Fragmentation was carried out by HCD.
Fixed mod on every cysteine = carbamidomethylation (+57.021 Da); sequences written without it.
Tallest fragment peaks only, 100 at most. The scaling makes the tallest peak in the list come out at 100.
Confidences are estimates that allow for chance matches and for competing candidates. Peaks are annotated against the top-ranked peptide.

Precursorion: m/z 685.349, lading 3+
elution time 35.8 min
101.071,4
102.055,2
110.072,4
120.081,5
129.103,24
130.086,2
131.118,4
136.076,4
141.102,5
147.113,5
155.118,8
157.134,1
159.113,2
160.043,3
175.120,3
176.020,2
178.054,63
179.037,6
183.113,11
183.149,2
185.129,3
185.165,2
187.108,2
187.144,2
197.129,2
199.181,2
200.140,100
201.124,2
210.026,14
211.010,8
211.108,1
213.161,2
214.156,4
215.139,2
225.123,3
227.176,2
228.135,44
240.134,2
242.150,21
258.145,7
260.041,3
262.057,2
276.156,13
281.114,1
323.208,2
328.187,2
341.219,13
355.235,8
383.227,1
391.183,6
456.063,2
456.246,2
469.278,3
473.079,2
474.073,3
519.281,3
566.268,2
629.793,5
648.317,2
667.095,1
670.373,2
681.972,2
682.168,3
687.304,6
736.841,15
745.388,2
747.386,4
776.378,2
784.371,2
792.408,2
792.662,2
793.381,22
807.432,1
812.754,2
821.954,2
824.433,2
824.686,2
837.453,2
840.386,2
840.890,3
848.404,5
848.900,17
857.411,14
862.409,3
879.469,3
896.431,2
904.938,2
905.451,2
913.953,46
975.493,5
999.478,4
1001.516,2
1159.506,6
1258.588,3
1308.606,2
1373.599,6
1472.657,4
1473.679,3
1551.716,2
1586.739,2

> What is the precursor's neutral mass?
2053.025 Da; that is (m/z − 1.00728) times 3.

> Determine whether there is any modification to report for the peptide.
None to report.

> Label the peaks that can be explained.
y1 +K = 147.113 | y2 +E = 276.156 | y3 +D = 391.183 | y4 +K = 519.281 | y5 +E = 648.317 | y6 +V = 747.386 | y7 +D = 862.409 | y8 +H = 999.478 | y9 +C = 1159.506 | y10(2+) +V = 629.793 | y11 +D = 1373.599 | y11(2+) = 687.304 | y12(2+) +V = 736.841 | y13(2+) +I = 793.381 | y14(2+) +Q = 857.411 | y15(2+) +L = 913.953 | b2 +NI = 228.135 | b3 +L = 341.219 | b4 +Q = 469.278 | y1-H2O = 129.103 | y1-NH3 = 130.086 | y2-H2O = 258.145 | y13-H2O(2+) = 784.371 | y14-H2O(2+) = 848.404 | y14-NH3(2+) = 848.900 | b2-NH3 = 211.108 | b3-H2O = 323.208 | a2 = 200.140 | internal IV-CO = 185.165 | internal IL-CO = 199.181 | internal IV = 213.161 | internal LQ-CO = 214.156 | internal IL = 227.176 | internal LQ = 242.150 | internal IVD = 328.187 | internal ILQ = 355.235 | internal QIVD = 456.246 | Q immonium = 101.071 | E immonium = 102.055 | H immonium = 110.072

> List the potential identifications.
1. NILQIVDVCHDVEKDEK: 99%

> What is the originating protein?
Probable ATP-dependent RNA helicase DDX5 (DDX5, P17844), residues 312 to 328.

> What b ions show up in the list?
b2, b3 and b4.

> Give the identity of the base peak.
The peak at m/z 200.140 is the ion a2, which here means the first 2 residues (NI), charge 1+, minus CO.

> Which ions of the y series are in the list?
y1, y2, y3, y4, y5, y6, y7, y8, y9, y10, y11, y12, y13, y14 and y15.